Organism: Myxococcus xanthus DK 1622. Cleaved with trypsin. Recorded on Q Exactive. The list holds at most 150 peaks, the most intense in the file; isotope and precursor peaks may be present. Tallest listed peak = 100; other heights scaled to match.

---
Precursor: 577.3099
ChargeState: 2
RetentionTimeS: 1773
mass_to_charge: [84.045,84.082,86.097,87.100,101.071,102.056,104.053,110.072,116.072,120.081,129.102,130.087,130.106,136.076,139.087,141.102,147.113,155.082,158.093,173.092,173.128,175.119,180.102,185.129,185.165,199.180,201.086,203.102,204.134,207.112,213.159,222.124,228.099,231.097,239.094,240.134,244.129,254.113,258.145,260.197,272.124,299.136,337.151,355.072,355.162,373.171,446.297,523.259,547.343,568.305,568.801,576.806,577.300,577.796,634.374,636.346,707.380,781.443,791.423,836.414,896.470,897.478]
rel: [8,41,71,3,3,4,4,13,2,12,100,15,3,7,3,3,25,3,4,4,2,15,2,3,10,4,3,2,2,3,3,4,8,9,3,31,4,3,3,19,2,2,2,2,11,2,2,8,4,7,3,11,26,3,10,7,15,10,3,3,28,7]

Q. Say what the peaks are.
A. 129.102 y1-H2O | 86.097 L/I immonium | 84.082 K-NH3 immonium | 240.134 b2-H2O | 896.470 y8 | 147.113 y1 | 260.197 y2 | 130.087 y1-NH3 | 120.081 F immonium | 355.162 b3-H2O | 634.374 y6 | 185.165 int VL-CO | 781.443 y7 | 84.045 E-H2O immonium | 897.478 y8 isotope | 568.305 prec-H2O++ | 547.343 y5 | 244.129 int KD | 102.056 a1 | 213.159 int VL | 130.106 y1-H2O isotope | 87.100 L/I immonium isotope | 258.145 b2 | 446.297 y4 | 373.171 b3

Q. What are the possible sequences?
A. EKDFSTSVLK (confident, 99%)

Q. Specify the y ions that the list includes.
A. y1, y2, y4, y5, y6, y7 and y8.